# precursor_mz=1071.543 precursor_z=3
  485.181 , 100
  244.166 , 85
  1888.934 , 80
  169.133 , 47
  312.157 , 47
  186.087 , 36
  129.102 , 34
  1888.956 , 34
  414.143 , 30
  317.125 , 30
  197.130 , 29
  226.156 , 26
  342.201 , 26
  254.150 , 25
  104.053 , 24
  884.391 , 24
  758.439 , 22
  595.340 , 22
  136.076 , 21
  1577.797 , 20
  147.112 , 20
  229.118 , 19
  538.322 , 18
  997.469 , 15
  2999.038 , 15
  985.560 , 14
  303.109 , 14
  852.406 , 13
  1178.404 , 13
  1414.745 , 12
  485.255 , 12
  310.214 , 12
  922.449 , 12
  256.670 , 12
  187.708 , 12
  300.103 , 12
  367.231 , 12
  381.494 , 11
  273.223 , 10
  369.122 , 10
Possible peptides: {"QGMNAEGPVIIDVPVDYSDNINLASDKLPK": "highly likely, 90%"}
Modifications: none; Source protein: Acetolactate synthase (alsS, Q04789); Stretches of unproven order: Q1-G2, N4-V9, I11-V13, P14-D16, S18-I21, N22-L23, A24-L28
Ions assigned: 485.181: b5-NH3, 244.166: y2, 312.157: int DVP, 186.087: b2, 129.102: y1-H2O, 1888.956: y17, 414.143: b4-NH3, 317.125: b3, 226.156: y2-H2O, 342.201: int IID, 254.150: int GPV, 104.053: immonium M, 884.391: b9, 758.439: y7, 136.076: immonium Y, 1577.797: y14, 147.112: y1, 229.118: int ID, 538.322: int PVIID, 997.469: b10, 985.560: y9, 303.109: int GMN, 1414.745: y13, 310.214: int PVI, 300.103: b3-NH3, 367.231: int GPVI

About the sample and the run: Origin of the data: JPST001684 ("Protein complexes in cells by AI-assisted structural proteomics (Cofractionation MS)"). Sample organism: Bacillus subtilis subsp. subtilis str. 168. For digestion, trypsin was used. Instrument | Q Exactive.